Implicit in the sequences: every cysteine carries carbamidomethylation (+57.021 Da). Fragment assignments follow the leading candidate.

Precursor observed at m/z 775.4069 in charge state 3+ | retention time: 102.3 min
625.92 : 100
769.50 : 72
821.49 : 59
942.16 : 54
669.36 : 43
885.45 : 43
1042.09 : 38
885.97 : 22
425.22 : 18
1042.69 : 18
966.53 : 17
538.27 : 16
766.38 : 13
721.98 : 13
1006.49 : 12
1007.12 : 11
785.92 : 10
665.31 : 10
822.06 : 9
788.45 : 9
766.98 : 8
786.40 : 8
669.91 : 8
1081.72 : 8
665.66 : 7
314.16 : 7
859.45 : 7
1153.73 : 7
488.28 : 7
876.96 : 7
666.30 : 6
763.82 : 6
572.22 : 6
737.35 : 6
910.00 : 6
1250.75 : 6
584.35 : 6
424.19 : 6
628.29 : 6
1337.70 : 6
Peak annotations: 488.28 = y4; 788.45 = y7 +GKD; 859.45 = y8 +A; 721.98 = y14++; 785.92 = y15++ +Q; 821.49 = y16++ +A; 885.45 = y17++ +Q; 942.16 = y18++ +L; 1006.49 = y19++ +E; 1042.09 = y20++ +A; 424.19 = b4-H2O; 425.22 = b4-NH3; 538.27 = b5-NH3; 737.35 = b7-NH3; 910.00 = b18-H2O++; 665.31 = y13++ or b6-H2O
Peptide matches:
- QLAELQAQLQAAEAAGKDELAR: 0.99
Calculated mass: 2323.2132 Da
Error: -6.2 ppm
Explained intensity: 44%
Cleavages seen: 10 of 21
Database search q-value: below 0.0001
Source protein: aspartate--tRNA ligase (AB1Y20_013434, A0AB34II90)
Position in protein: 490-511
Taxon: Prymnesium parvum
Observed mass: 2323.199 Da
Residues whose order the peaks leave open: Q1-L2, L9-A14, G16-D18, E19-R22

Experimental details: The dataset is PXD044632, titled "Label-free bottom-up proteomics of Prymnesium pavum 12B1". The origin of the sample is Prymnesium parvum. The proteins had been digested by trypsin. Fragment spectra were generated by CID and measured on Orbitrap Fusion. Fragments were measured at unit resolution, so match them within 0.5 m/z.